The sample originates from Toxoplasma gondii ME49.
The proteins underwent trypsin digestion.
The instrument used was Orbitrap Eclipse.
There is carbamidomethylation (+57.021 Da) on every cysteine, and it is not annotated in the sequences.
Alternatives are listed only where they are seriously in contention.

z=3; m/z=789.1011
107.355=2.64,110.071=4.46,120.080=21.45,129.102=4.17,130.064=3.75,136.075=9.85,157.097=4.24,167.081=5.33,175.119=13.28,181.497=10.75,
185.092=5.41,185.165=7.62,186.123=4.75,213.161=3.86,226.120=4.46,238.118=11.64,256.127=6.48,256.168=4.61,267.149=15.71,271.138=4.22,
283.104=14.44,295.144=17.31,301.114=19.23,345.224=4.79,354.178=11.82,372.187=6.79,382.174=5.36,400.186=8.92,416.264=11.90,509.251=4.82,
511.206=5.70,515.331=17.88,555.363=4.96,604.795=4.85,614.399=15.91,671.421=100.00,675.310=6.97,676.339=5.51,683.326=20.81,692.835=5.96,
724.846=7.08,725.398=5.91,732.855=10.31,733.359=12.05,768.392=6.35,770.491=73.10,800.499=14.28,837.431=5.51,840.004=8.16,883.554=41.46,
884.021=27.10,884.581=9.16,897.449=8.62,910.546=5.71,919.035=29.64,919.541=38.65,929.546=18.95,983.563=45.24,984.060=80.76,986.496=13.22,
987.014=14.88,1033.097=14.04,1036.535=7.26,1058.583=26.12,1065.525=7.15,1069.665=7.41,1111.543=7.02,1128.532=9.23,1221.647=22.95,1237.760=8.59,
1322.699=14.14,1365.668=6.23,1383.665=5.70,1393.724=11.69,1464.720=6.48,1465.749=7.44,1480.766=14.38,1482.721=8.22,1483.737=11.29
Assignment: EGNVEASGIRDPASVLVGVVAAVR
Chance of being right: 99%
Mods: none | Mass error: +2.3 ppm | Matched intensity: 57% | Bond coverage: 15 of 23 | Organism: Toxoplasma gondii | Neutral mass: 2364.281 Da | Residues whose order the peaks leave open: E1-N3, A6-S7, G8-D11, P12-A13, A22-V23
Ions assigned:
* 175.119 = y1
* 345.224 = y3
* 416.264 = y4
* 515.331 = y5
* 614.399 = y6
* 671.421 = y7
* 770.491 = y8
* 1069.665 = y11
* 1237.760 = y13
* 840.004 = y17++
* 919.035 = y19++
* 983.563 = y20++
* 1033.097 = y21++
* 301.114 = b3
* 400.186 = b4
* 1128.532 = b11
* 1383.665 = b14
* 1482.721 = b15
* 283.104 = b3-H2O
* 382.174 = b4-H2O
* 511.206 = b5-H2O
* 683.326 = b14-H2O++
* 1464.720 = b15-H2O
* 732.855 = b15-H2O++
* 733.359 = b15-NH3++
* 372.187 = a4
* 129.102 = internal VG-CO
* 157.097 = internal VG
* 185.165 = internal VL-CO
* 213.161 = internal VL
* 256.168 = internal VGV
* 919.541 = y19++ 13C
* 984.060 = y20++ 13C
* 1483.737 = b15 13C